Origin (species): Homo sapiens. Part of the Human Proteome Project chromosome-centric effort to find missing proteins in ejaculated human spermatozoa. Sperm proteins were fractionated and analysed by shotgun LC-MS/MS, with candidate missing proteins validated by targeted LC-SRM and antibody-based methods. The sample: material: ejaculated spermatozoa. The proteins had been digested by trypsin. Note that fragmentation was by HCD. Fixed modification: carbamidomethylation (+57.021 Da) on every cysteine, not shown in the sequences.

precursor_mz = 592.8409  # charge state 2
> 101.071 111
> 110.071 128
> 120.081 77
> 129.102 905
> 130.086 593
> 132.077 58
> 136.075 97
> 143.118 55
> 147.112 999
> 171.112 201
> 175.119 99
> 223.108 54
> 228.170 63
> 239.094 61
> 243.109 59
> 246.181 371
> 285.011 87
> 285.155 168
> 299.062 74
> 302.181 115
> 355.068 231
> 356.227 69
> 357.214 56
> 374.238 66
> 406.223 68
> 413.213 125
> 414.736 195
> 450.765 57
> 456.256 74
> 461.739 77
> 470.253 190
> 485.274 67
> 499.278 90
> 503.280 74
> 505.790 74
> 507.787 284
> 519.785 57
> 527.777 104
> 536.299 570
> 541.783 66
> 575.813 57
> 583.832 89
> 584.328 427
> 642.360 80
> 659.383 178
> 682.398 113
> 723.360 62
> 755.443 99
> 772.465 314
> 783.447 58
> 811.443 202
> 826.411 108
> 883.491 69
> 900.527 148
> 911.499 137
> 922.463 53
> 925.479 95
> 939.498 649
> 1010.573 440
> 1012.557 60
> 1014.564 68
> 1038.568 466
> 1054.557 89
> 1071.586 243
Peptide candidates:
  LGNQLREQVK, confident
PTMs: none
Molecular formula: C50H89N17O16
Explained intensity: 82%
Backbone bonds with an ion: 9 of 9
Protein: Polyamine-modulated factor 1-binding protein 1 (PMFBP1, Q8TBY8)
Residues: 904-913
Protein's organism: Homo sapiens
Neutral mass: 1183.667 Da
Order not shown by the fragments: none
Interpreted peaks: [(101.071, "imm(Q)"), (129.102, "y(1)-H2O"), (130.086, "y(1)-NH3"), (143.118, "a(2)"), (147.112, "y(1)"), (171.112, "b(2)"), (228.170, "y(2)-H2O"), (243.109, "int(NQ)"), (246.181, "y(2)"), (285.155, "b(3)"), (356.227, "y(3)-H2O"), (357.214, "y(3)-NH3"), (374.238, "y(3)"), (406.223, "b(7)++"), (413.213, "b(4)"), (450.765, "y(7)++"), (461.739, "b(8)-NH3++"), (470.253, "b(8)++"), (485.274, "y(4)-H2O"), (499.278, "y(8)-NH3++"), (503.280, "y(4)"), (507.787, "y(8)++"), (519.785, "b(9)++"), (536.299, "y(9)++"), (583.832, "prec-H2O++"), (584.328, "prec-NH3++"), (642.360, "y(5)-NH3"), (659.383, "y(5)"), (682.398, "b(6)"), (755.443, "y(6)-NH3"), (772.465, "y(6)"), (783.447, "a(7)"), (811.443, "b(7)"), (883.491, "y(7)-NH3"), (900.527, "y(7)"), (911.499, "a(8)"), (922.463, "b(8)-NH3"), (939.498, "b(8)"), (1010.573, "a(9)"), (1014.564, "y(8)"), (1038.568, "b(9)"), (1054.557, "y(9)-NH3"), (1071.586, "y(9)")]